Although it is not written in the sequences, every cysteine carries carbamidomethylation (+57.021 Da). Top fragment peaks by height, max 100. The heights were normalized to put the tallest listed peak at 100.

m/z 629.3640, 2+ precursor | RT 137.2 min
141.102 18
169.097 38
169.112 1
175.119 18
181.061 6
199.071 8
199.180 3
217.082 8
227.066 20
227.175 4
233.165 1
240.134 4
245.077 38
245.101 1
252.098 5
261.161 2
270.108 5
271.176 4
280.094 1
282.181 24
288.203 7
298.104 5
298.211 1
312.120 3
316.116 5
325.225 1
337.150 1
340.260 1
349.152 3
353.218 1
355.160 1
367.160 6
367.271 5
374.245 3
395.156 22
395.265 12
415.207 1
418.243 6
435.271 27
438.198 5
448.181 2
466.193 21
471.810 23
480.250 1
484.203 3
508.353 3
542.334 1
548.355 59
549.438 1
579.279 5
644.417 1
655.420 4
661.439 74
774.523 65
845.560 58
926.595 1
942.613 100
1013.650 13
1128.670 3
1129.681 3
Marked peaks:
  175.119 y(1)
  288.203 y(2)
  435.271 y(3)
  548.355 y(4)
  661.439 y(5)
  774.523 y(6)
  845.560 y(7)
  942.613 y(8)
  471.810 y(8)^2+
  1013.650 y(9)
  1128.670 y(10)
  245.077 b(2)
  316.116 b(3)
  484.203 b(5)
  271.176 y(2)-NH3
  418.243 y(3)-NH3
  644.417 y(5)-NH3
  227.066 b(2)-H2O
  298.104 b(3)-H2O
  395.156 b(4)-H2O
  466.193 b(5)-H2O
  579.279 b(6)-H2O
  217.082 a(2)
  141.102 internal AP-CO
  169.097 internal AP
  199.180 internal LL-CO
  227.175 internal LL
  233.165 internal LF-CO
  240.134 internal APA
  261.161 internal LF
  282.181 internal PAL
  298.211 internal ALL
  340.260 internal LLL
  353.218 internal APAL
  355.160 internal DAPA
  374.245 internal LLF
  395.265 internal PALL
  508.353 internal PALLL
  655.420 internal PALLLF
  1129.681 y(10) isotope
Best match: EDAPALLLFLR
Match confidence: 99%
PTMs: none
Molecular formula: C59H96N14O16
Mass error: +0.5 ppm
Intensity explained: 92%
Backbone bonds with an ion: 10 of 10
Taxon: Bdellovibrio bacteriovorus
Neutral mass: 1256.713 Da
Order taken from the database: none

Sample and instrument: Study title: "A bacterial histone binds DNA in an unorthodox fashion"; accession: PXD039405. Recorded for this sample: organism: Bdellovibrio bacteriovorus; material: cells; extract: whole cell extract; method: Q Exactive, HCD, 120 min gradient. The proteins underwent trypsin digestion. Fragmentation mode: HCD.